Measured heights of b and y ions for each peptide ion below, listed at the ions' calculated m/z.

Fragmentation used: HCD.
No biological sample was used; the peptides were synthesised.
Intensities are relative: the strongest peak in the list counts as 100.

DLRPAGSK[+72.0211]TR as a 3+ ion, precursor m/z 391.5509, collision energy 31
	138.59 (2) (y2²⁺)
	175.12 (19) (y1)
	193.11 (7) (b3²⁺)
	229.12 (7) (b2)
	238.65 (6) (y3²⁺)
	241.64 (2) (b4²⁺)
	276.17 (56) (y2)
	282.16 (8) (y4²⁺)
	305.67 (3) (b6²⁺)
	310.67 (4) (y5²⁺)
	346.19 (1) (y6²⁺)
	349.19 (2) (b7²⁺)
	385.22 (37) (b3)
	394.72 (8) (y7²⁺)
	449.24 (1) (b8²⁺)
	472.77 (100) (y8²⁺)
	476.28 (31) (y3)
	482.27 (2) (b4)
	529.31 (8) (y9²⁺)
	553.31 (9) (b5)
	563.31 (22) (y4)
	610.33 (16) (b6)
	620.34 (30) (y5)
	691.37 (8) (y6)
	788.43 (5) (y7)
	897.48 (1) (b8)

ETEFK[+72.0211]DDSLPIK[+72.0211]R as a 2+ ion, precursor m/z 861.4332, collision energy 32
	175.12 (100) (y1)
	231.10 (12) (b2)
	360.14 (16) (b3)
	375.24 (12) (y2)
	488.32 (2) (y3)
	507.21 (4) (b4)
	569.25 (2) (b9²⁺)
	585.37 (92) (y4)
	681.87 (1) (y10²⁺)
	698.46 (9) (y5)
	707.32 (2) (b5)
	774.38 (2) (b12²⁺)
	785.49 (24) (y6)
	796.91 (31) (y12²⁺)
	900.51 (16) (y7)
	1015.54 (47) (y8)
	1024.41 (1) (b8)
	1215.66 (21) (y9)
	1362.73 (15) (y10)
	1491.77 (1) (y11)

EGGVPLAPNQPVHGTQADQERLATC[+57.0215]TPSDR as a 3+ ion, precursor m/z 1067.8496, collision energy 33
	175.12 (100) (y1)
	187.07 (13) (b2)
	244.09 (38) (b3)
	343.16 (23) (b4)
	440.21 (13) (b5)
	575.28 (12) (y5)
	1305.62 (36) (y11)
	1548.71 (35) (y13)

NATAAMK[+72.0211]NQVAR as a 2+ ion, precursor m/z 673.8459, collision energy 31
	175.12 (44) (y1)
	186.09 (67) (b2)
	246.16 (29) (y2)
	287.14 (26) (b3)
	345.22 (18) (y3)
	358.17 (14) (b4)
	394.22 (2) (y6²⁺)
	429.21 (17) (b5)
	459.74 (13) (y7²⁺)
	473.28 (11) (y4)
	495.26 (7) (y8²⁺)
	530.78 (1) (y9²⁺)
	560.25 (2) (b6)
	581.31 (6) (y10²⁺)
	587.33 (51) (y5)
	760.37 (3) (b7)
	787.44 (70) (y6)
	918.48 (72) (y7)
	989.52 (100) (y8)
	1060.56 (81) (y9)
	1161.60 (43) (y10)
	1172.57 (1) (b11)

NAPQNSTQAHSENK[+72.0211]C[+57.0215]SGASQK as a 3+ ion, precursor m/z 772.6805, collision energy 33
	147.11 (30) (y1)
	181.61 (100) (y3²⁺)
	186.09 (47) (b2)
	275.17 (30) (y2)
	362.20 (39) (y3)
	490.26 (30) (y5)
	577.29 (58) (y6)

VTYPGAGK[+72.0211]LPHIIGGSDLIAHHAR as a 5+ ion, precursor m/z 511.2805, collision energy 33
	175.12 (32) (y1)
	201.12 (28) (b2)
	246.16 (13) (y2)
	260.64 (22) (y4²⁺)
	296.16 (24) (y5²⁺)
	352.70 (11) (y6²⁺)
	364.19 (13) (b3)
	383.21 (28) (y3)
	409.24 (20) (y7²⁺)
	416.23 (10) (y12³⁺)
	466.76 (9) (y8²⁺)
	499.61 (29) (y14³⁺)
	518.26 (30) (b5)
	520.27 (46) (y4)
	531.96 (43) (y15³⁺)
	538.78 (10) (y10²⁺)
	567.29 (33) (y11²⁺)
	569.65 (15) (y16³⁺)
	591.31 (100) (y5)
	623.84 (41) (y12²⁺)
	655.37 (34) (y18³⁺)
	680.38 (34) (y13²⁺)
	698.05 (14) (y20³⁺)
	704.40 (33) (y6)
	748.91 (16) (y14²⁺)
	797.43 (44) (y15²⁺)
	817.48 (15) (y7)
	932.51 (6) (y8)
	1076.56 (6) (y10)
	1133.58 (27) (y11)
	1246.67 (22) (y12)
	1359.75 (6) (y13)